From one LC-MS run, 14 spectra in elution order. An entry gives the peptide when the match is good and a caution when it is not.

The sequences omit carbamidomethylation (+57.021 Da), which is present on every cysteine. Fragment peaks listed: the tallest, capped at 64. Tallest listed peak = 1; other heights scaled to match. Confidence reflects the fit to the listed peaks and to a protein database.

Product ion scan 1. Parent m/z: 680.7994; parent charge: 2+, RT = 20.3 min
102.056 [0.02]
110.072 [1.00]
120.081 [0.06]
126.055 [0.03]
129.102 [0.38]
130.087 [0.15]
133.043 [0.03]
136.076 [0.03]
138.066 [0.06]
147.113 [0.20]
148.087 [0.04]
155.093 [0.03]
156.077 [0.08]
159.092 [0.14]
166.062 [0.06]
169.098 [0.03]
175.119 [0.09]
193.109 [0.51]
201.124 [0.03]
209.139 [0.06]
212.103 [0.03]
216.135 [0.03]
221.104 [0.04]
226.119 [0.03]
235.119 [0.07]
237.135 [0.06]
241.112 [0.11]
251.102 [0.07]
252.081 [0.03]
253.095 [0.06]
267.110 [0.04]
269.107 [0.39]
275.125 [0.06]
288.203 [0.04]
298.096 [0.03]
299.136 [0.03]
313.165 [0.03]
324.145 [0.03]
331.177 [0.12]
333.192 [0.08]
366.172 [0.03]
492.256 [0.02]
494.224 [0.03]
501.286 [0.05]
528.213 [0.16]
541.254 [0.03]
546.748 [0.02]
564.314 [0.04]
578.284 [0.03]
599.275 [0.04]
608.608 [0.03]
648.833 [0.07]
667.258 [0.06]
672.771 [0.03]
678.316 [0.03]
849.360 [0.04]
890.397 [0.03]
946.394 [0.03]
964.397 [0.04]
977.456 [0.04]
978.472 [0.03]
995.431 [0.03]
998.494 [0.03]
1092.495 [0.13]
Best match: unidentified

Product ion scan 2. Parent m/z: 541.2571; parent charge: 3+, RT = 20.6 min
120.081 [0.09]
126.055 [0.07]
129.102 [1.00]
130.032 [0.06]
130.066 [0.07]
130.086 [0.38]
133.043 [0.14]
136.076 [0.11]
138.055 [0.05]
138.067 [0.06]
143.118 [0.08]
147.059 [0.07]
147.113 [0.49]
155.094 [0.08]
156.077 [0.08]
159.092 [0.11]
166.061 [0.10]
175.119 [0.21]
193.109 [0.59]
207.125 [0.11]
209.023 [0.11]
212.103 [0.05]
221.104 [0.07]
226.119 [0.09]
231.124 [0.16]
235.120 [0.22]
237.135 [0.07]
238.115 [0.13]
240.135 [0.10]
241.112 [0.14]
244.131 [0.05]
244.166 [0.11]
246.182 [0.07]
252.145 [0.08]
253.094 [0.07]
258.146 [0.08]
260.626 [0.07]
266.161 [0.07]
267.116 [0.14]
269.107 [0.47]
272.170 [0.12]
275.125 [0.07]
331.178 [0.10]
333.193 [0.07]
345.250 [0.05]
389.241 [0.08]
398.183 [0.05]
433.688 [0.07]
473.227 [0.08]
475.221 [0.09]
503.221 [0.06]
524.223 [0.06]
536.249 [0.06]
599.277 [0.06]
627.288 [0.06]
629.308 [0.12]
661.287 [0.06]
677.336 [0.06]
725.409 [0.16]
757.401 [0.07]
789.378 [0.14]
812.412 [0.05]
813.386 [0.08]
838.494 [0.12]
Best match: none found

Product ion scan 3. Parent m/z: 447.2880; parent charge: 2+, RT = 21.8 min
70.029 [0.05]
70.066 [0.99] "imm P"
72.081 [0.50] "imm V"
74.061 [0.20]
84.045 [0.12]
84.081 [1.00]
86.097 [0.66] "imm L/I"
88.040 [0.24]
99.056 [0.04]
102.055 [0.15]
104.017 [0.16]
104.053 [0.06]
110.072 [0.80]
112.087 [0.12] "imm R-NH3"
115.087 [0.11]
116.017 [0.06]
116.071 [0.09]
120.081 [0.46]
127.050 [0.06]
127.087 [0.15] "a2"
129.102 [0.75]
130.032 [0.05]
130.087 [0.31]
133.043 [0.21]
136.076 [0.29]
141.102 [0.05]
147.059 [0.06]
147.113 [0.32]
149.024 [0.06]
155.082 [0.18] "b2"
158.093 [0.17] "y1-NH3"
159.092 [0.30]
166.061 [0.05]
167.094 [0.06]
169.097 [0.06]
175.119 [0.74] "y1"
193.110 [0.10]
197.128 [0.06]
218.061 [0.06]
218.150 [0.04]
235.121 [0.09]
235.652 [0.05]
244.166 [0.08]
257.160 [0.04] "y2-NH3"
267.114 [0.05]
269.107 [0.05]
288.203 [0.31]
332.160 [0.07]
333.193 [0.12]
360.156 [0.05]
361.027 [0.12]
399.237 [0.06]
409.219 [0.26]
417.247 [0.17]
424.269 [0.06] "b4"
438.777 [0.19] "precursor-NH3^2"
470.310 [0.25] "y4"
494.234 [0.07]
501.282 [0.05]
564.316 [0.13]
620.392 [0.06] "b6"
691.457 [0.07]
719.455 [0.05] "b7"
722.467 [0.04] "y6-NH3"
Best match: GPLRPVVR, long shot

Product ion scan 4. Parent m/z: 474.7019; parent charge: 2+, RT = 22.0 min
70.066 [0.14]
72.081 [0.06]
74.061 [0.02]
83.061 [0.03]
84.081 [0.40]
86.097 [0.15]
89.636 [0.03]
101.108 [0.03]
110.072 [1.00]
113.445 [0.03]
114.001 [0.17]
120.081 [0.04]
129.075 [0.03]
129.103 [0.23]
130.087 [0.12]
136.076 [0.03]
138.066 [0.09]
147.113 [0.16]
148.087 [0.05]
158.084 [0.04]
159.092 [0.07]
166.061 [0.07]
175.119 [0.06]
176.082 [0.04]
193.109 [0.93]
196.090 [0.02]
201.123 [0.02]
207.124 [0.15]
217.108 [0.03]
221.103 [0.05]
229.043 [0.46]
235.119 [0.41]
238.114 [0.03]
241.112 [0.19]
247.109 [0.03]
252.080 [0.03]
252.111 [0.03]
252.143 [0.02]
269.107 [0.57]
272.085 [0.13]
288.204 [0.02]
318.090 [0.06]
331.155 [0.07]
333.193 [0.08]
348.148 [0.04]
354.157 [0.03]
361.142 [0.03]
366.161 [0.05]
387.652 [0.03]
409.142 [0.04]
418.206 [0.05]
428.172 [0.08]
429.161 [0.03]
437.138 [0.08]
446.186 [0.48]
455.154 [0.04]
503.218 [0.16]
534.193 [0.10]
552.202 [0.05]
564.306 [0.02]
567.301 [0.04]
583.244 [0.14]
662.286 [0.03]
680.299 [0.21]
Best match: no reliable match

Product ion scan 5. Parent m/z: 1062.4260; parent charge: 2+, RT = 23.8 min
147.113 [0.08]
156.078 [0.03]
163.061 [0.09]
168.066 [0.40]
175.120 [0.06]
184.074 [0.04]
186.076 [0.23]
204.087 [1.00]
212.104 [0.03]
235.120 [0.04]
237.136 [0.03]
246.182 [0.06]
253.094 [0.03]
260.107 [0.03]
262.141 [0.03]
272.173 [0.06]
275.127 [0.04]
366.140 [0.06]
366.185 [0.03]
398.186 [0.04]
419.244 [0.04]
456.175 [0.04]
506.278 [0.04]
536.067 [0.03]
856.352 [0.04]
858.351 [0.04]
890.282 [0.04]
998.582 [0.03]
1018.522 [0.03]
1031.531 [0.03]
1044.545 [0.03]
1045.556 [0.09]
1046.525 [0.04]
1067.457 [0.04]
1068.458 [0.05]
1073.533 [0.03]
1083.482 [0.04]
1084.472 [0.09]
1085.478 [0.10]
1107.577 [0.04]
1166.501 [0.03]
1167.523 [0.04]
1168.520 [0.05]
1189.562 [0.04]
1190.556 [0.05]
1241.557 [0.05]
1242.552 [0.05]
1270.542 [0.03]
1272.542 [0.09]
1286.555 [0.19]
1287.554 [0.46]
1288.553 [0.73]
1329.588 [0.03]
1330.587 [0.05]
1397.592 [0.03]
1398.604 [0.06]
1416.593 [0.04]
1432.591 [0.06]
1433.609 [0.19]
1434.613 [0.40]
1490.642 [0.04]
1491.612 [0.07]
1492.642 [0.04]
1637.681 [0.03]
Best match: no peptide assigned

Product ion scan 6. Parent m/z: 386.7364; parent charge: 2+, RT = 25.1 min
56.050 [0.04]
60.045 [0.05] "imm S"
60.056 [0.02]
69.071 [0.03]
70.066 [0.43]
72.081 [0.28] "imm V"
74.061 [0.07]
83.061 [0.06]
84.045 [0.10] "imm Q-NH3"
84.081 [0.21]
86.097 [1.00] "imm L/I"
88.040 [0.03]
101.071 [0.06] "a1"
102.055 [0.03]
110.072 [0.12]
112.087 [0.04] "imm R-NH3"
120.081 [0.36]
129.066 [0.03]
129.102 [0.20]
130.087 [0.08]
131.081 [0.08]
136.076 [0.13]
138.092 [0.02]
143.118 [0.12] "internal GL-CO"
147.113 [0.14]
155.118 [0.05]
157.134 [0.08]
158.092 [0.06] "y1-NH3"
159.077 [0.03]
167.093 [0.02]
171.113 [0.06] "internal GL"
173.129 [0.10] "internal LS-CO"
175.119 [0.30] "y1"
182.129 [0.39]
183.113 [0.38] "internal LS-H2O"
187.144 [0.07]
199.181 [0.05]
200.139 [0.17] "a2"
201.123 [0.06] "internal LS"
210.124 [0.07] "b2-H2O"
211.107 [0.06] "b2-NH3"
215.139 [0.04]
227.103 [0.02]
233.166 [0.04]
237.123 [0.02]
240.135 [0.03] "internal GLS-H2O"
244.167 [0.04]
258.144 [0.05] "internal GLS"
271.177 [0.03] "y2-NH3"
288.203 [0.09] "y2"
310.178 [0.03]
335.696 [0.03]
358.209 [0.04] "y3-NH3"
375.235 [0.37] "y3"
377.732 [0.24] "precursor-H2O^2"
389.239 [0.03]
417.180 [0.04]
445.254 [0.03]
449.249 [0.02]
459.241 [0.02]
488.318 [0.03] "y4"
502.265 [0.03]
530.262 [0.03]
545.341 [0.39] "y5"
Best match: QVGLSIR, very likely
Share of listed intensity explained: 57%

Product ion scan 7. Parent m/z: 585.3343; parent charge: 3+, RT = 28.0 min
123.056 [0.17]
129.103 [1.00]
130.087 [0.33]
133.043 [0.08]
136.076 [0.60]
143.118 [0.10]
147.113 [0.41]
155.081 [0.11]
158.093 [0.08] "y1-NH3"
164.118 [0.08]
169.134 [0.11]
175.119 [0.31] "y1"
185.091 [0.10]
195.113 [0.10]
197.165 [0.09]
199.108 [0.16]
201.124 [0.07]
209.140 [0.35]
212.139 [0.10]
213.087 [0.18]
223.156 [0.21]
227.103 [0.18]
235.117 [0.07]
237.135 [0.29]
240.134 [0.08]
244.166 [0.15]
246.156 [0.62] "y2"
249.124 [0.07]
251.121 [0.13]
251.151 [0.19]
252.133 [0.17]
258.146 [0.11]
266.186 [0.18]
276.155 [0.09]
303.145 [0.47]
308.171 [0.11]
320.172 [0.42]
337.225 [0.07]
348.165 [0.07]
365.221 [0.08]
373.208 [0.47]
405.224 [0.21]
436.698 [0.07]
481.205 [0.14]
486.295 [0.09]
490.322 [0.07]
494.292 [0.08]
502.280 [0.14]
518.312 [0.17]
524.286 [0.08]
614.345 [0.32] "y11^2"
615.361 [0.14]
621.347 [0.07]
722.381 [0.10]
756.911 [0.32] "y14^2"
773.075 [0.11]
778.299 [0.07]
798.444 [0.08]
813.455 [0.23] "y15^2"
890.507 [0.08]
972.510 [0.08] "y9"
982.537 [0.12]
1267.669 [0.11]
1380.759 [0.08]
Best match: KLGIDVRPNTSIVDAR, very likely
Share of listed intensity explained: 17%

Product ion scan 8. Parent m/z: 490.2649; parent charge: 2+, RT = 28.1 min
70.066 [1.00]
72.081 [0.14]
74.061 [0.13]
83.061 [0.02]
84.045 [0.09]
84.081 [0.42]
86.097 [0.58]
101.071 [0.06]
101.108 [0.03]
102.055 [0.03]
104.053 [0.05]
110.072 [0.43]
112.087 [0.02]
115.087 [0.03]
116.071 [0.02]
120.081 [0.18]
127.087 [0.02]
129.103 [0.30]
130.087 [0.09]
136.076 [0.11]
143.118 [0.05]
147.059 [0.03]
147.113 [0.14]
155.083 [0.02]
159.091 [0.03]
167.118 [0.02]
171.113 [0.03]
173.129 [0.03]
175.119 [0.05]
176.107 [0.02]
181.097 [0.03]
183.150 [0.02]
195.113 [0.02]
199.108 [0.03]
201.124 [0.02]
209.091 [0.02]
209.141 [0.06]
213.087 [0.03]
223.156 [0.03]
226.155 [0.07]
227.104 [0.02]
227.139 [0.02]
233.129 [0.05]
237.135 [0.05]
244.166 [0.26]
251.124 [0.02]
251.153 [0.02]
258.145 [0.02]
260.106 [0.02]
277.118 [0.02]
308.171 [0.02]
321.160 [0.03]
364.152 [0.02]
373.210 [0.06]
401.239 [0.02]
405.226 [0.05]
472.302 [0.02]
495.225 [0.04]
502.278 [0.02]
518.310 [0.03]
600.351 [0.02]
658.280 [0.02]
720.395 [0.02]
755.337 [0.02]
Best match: not identified

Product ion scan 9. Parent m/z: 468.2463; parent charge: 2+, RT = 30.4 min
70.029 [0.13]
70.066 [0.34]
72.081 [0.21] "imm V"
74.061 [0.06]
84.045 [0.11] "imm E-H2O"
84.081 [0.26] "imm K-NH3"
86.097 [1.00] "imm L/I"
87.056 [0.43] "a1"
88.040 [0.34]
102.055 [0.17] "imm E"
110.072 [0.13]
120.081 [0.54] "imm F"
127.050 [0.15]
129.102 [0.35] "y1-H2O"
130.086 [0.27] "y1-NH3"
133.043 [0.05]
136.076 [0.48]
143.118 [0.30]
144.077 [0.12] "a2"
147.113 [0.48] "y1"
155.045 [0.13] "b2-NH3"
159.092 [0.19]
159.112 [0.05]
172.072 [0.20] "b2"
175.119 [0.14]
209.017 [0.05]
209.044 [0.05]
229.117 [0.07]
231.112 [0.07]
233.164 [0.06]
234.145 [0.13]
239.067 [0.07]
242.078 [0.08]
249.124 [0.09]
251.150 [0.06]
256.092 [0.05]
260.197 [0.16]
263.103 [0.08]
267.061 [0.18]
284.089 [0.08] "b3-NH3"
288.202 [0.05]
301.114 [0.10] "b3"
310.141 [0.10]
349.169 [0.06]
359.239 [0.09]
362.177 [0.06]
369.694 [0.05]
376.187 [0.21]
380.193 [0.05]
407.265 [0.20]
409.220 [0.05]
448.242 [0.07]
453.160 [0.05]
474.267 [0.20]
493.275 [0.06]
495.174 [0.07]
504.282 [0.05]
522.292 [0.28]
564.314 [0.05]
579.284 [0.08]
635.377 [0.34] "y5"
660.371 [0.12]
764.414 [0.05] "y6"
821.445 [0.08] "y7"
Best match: NGEFIVEK, toss-up

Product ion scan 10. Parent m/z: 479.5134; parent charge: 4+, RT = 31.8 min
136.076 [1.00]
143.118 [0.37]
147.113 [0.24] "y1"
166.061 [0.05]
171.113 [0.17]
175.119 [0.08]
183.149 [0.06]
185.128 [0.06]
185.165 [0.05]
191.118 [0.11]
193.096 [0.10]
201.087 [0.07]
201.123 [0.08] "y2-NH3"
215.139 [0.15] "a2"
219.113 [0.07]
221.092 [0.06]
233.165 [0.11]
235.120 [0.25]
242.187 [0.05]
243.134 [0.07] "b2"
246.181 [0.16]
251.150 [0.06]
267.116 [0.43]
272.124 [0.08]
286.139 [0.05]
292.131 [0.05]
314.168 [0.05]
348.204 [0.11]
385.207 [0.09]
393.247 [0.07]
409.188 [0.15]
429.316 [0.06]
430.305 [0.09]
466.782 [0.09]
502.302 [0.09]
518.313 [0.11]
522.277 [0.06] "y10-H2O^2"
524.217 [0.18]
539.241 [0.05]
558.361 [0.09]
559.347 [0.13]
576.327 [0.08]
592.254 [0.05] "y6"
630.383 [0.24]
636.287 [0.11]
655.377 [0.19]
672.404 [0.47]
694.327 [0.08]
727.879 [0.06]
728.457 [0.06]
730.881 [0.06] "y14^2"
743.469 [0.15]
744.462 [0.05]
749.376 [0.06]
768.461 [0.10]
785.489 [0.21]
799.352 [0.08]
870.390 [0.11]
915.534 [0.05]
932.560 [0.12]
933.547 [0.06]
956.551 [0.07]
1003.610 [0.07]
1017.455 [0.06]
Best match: LEIVGKDVLDKIDDGSAK, long shot

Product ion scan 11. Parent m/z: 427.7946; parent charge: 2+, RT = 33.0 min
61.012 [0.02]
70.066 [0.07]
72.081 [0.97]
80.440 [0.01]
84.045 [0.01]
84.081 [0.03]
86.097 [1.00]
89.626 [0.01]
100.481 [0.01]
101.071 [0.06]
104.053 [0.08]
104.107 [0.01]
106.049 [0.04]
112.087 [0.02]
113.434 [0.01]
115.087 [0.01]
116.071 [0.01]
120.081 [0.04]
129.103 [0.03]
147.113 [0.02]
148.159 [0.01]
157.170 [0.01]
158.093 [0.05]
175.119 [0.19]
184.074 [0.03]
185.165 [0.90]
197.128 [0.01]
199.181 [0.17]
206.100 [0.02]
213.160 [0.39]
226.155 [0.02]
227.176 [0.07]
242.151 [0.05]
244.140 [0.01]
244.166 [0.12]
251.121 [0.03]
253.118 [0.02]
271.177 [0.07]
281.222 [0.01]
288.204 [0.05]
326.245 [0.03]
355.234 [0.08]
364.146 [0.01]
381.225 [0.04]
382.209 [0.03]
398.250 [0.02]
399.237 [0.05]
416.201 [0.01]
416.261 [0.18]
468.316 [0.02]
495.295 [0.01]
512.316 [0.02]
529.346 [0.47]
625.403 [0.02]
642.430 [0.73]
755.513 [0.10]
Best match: no peptide assigned

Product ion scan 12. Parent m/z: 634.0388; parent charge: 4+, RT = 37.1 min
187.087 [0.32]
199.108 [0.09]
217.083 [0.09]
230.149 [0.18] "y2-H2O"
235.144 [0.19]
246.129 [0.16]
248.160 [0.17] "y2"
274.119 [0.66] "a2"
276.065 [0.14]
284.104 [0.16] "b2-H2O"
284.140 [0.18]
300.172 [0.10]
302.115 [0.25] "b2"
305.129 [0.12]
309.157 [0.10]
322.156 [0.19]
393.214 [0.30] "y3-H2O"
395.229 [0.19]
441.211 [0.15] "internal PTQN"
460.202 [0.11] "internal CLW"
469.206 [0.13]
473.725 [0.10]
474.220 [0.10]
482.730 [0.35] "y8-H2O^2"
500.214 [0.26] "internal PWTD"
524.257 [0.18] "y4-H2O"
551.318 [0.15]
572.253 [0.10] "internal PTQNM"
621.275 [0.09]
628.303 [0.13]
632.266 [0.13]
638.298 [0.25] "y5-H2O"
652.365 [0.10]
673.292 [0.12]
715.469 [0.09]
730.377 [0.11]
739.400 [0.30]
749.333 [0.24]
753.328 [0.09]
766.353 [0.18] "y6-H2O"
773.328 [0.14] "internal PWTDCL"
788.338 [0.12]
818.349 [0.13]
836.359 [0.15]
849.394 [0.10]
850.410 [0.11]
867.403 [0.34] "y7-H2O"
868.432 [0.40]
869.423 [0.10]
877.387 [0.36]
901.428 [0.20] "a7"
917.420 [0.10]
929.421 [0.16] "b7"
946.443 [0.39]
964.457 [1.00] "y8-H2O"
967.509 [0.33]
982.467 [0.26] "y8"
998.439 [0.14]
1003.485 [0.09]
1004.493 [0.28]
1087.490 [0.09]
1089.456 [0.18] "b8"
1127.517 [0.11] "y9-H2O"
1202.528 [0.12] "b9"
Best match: DWKPWTDCLWYPTQNMYTK, very likely
Share of listed intensity explained: 47%
Further peaks fit a co-eluting peptide: WSAAGAEYVVESTGVFTK, 3+, precursor 634.65. Ions: 395.229 y3, 551.318 y5, 652.365 y6, 673.292 b7, 739.400 y7, 836.359 b8, 967.509 y9

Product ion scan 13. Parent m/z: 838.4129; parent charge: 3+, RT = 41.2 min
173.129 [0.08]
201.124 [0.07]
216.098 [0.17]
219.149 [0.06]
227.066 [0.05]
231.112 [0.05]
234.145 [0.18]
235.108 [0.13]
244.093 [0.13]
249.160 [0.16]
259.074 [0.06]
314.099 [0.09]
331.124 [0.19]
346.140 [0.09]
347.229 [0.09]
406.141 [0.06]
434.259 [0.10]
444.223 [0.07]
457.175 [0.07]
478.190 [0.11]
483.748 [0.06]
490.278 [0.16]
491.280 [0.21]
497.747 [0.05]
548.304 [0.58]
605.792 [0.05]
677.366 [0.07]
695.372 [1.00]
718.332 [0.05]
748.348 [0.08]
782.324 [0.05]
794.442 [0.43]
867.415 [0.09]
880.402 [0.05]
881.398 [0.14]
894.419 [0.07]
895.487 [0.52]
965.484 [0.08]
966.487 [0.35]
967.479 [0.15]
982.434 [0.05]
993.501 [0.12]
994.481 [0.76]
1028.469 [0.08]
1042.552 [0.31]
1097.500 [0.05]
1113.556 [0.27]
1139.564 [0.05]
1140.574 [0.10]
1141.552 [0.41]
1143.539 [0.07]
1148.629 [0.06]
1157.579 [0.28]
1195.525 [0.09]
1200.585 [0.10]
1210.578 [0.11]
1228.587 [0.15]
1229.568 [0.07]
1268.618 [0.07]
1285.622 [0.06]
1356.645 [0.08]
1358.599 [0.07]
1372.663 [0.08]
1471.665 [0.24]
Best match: none found

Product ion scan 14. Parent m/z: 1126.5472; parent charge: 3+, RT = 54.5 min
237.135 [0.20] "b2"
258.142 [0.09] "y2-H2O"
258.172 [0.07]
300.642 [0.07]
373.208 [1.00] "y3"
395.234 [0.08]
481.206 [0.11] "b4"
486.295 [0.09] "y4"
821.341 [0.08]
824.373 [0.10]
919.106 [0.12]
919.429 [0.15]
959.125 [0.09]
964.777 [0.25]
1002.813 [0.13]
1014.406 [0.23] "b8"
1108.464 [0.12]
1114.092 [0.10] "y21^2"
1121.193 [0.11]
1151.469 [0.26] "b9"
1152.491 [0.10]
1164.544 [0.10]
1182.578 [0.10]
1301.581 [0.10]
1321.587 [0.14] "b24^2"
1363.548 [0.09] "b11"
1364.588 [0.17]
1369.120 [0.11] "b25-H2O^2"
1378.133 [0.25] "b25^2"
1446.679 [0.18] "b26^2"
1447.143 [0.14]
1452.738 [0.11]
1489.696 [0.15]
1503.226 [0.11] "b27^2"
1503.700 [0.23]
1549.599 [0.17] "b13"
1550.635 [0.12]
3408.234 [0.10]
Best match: HVEDHCHVHPDADGYRPPVATPPGIHIPEK, very likely
Share of listed intensity explained: 53%

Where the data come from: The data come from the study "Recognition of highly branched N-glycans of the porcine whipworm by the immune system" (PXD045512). Derived from Trichuris suis. The protease here was trypsin. MS used: Q Exactive.